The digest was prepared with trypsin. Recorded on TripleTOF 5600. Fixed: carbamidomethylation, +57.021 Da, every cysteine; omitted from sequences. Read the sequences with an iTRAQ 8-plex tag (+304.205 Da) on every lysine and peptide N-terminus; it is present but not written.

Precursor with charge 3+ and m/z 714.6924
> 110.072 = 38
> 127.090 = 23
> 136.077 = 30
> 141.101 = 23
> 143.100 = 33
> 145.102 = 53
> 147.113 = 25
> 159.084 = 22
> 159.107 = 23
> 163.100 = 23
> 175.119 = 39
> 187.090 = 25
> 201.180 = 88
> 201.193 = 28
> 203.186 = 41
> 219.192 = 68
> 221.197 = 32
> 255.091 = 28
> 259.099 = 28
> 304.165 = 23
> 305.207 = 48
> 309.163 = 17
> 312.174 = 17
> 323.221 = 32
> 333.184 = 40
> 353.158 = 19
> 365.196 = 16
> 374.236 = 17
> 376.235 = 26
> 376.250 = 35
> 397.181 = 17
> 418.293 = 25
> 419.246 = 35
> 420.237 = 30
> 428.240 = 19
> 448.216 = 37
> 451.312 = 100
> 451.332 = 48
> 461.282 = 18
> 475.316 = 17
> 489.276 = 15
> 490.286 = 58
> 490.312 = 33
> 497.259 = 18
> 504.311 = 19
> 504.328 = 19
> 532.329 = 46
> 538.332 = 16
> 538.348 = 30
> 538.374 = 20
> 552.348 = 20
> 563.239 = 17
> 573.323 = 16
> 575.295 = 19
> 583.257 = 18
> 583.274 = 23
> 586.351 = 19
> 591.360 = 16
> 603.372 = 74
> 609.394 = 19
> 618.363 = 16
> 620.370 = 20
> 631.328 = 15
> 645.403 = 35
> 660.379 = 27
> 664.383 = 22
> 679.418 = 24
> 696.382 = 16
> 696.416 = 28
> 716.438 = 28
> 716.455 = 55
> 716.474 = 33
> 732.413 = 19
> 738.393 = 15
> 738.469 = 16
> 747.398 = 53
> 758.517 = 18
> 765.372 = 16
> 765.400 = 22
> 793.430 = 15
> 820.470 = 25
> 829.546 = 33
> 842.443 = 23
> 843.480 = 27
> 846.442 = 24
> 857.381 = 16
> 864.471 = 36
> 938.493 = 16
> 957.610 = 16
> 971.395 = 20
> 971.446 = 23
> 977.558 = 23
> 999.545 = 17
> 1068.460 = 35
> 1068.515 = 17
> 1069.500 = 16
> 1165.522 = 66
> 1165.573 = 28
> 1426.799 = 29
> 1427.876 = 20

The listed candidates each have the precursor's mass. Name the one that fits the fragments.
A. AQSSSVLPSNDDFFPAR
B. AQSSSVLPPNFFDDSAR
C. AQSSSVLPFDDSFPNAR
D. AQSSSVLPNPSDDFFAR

Answer: B (AQSSSVLPPNFFDDSAR). Matched b and y ion counts: 10 for A, 13 for B, 9 for C and 10 for D.

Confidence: 99%
Annotated peaks:
ion	m/z
y1+	175.12
y3+	333.18
y4+	448.22
y5+	563.24
y7+	857.38
y9+	1068.46
y10+	1165.52
y10++	583.27
b1+	376.25
b2+	504.31
b5+	765.40
b6+	864.47
b7+	977.56
b3-H2O+	573.32
b5-H2O+	747.40